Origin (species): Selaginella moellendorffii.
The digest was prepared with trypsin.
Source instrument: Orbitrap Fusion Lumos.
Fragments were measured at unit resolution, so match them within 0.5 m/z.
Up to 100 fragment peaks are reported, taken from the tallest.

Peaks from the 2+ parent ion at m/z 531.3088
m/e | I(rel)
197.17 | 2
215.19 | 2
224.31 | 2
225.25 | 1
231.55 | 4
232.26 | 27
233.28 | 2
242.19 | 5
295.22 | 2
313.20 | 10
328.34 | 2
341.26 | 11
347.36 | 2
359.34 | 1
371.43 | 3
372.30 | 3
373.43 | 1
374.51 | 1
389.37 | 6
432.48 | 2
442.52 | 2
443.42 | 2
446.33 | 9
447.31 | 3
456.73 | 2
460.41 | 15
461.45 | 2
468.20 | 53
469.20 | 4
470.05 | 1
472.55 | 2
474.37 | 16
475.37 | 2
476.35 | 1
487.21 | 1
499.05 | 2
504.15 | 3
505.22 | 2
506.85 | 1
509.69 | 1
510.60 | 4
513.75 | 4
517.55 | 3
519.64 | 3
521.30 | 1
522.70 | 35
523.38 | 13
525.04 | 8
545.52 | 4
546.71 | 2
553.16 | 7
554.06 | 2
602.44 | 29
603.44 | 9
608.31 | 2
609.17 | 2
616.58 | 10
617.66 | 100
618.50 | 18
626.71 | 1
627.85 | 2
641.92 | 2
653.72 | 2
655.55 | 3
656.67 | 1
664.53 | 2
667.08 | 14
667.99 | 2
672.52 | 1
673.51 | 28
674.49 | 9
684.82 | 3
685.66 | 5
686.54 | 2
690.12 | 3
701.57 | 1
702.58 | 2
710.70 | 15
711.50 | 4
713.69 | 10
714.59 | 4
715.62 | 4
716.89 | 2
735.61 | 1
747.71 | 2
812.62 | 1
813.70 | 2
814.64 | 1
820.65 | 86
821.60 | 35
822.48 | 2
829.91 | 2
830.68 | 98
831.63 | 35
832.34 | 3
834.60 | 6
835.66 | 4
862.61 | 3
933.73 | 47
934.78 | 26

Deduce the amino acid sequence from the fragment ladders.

The precursor appears at m/z 531.3088 with charge 2+; its neutral mass is 1060.603 Da.

The y series goes from the C-terminus, and its starting value is water plus a proton (19.018):
y2 232.26: +213.24 = a gap consistent with G + R, or N + V
y4 446.33: +214.07 = a gap consistent with D + V, or L/I + T
y5 545.52: +99.19 = V
y6 602.44: +56.92 = G
y7 673.51: +71.07 = A
y8 820.65: +147.14 = F
y9 933.73: +113.08 = L/I
Step from the last y ion to MH+: 127.88 = K/Q

Reading the b ions from the N-terminus, with a proton (1.007) as the start:
b? 389.37: +388.36 = an unread stretch
b? 460.41: +71.04 = A
b? 517.55: +57.14 = G
b? 616.58: +99.03 = V
b? 715.62: +99.04 = V
b? 830.68: +115.06 = D
From the end of the b ladder to the whole peptide (MH+, less water): 212.92 = a gap consistent with G + R, or N + V

Reading, N- to C-terminus: (K/Q)LFAGVVD<gap 213.24> (unresolved stretches are given as masses). Leu and Ile weigh the same, so both are written L.

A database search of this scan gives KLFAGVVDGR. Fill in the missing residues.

GR accounts for the 213.24 gap (calc. 213.123).
The whole peptide comes to 1060.603 Da, against 1060.603 measured.

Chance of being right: 99%
Labelled peaks: [(224.31, "b2-H2O"), (232.26, "y2"), (371.43, "b3-H2O"), (372.30, "b3-NH3"), (389.37, "b3"), (443.42, "b4-NH3"), (446.33, "y4"), (447.31, "y4 M+1"), (460.41, "b4"), (461.45, "b4 M+1"), (517.55, "b5"), (522.70, "parent-H2O++"), (545.52, "y5"), (546.71, "y5 M+1"), (602.44, "y6"), (603.44, "y6 M+1"), (616.58, "b6"), (655.55, "y7-H2O"), (656.67, "y7-H2O M+1"), (673.51, "y7"), (674.49, "y7 M+1"), (715.62, "b7"), (820.65, "y8"), (821.60, "y8 M+1"), (830.68, "b8"), (831.63, "b8 M+1"), (933.73, "y9"), (934.78, "y9 M+1")]